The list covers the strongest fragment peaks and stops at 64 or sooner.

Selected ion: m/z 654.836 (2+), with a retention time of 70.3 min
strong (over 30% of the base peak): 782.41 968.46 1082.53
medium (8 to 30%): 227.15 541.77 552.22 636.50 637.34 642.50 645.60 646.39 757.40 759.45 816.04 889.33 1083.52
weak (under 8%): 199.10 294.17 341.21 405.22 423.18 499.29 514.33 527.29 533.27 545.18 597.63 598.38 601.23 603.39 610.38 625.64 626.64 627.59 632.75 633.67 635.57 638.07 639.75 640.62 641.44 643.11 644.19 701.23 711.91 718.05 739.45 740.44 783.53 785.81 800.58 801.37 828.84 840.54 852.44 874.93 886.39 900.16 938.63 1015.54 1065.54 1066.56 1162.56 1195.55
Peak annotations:
y2 294.17
y3 423.18
y4 552.22
y6 782.41
y7 968.46
y8 1082.53
y8 2+ 541.77
y9 1195.55
y9 2+ 598.38
b2 227.15
b3 341.21
b4 527.29
b6 757.40
b7 886.39
b8 1015.54
b9 1162.56
y3-H2O 405.22
y8-NH3 1065.54
b6-H2O 739.45
a2 199.10
a4 499.29
prec-H2O 2+ 645.60
y6 isotope 783.53
y8 isotope 1083.52
Suggested sequence: IINWMVEEFK
Chance of being right: 99%
Formula: C62H93N13O16S | Bonds covered: 8 of 9 | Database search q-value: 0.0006 | Organism: Butyrivibrio fibrisolvens | Precursor neutral mass: 1307.657 Da | Stretches of unproven order: M5-V6

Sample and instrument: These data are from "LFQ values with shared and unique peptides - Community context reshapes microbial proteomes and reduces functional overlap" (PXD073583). Recorded for this sample: medium: YCFA medium. The digest was prepared with trypsin. Precursors were fragmented using CID. The fragment scans are low resolution (about ±0.5 m/z).